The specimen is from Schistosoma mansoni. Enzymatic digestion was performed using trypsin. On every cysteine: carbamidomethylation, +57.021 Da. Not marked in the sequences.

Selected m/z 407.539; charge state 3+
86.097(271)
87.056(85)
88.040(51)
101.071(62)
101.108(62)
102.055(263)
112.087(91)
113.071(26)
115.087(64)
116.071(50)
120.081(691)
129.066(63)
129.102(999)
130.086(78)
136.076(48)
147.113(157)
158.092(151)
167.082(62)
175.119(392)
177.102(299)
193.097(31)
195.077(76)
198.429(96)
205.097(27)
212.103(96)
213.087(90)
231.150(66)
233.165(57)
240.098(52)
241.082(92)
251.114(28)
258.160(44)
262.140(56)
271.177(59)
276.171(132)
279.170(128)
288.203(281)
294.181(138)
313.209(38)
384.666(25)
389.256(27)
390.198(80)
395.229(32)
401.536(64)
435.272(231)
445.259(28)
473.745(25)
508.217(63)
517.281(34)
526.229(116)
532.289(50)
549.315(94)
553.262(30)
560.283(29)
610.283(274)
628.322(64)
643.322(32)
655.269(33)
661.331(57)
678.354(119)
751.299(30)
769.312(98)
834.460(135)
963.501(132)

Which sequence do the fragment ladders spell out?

The precursor ion (m/z 407.539, charge 3+) has a neutral mass of 1219.595 Da.

The y series is read from the C-terminus and starts from water plus a proton (19.018):
y1 175.119: +156.101 = R
y2 288.203: +113.084 = L/I
y3 435.272: +147.069 = F
y4 549.315: +114.043 = N
y5 678.354: +129.039 = E
y6 834.460: +156.106 = R
y7 963.501: +129.041 = E
MH+ minus the last y ion: 257.10 = a gap, perhaps A + W, or C(+57.02) + P, or E + Q

Putting the steps together: [257.10]ERENFLR. This is not a full sequence. Mass does not tell L from I, so L stands for either.

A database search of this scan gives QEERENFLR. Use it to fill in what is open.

Gap 257.10 -> QE (257.101)
Whole peptide: calculated 1219.595 Da, measured 1219.595.

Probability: 99%
Ions assigned: 86.097 [L/I immonium], 87.056 [N immonium], 101.071 [a(1)], 102.055 [E immonium], 112.087 [R-NH3 immonium], 120.081 [F immonium], 158.092 [y(1)-NH3], 175.119 [y(1)], 240.098 [b(2)-H2O], 241.082 [b(2)-NH3], 271.177 [y(2)-NH3], 288.203 [y(2)], 384.666 [b(6)-H2O++], 401.536 [precursor-H2O+++], 435.272 [y(3)], 473.745 [y(7)-NH3++], 526.229 [b(4)-NH3], 532.289 [y(4)-NH3], 549.315 [y(4)], 655.269 [b(5)-NH3], 661.331 [y(5)-NH3], 678.354 [y(5)], 769.312 [b(6)-NH3], 834.460 [y(6)], 963.501 [y(7)]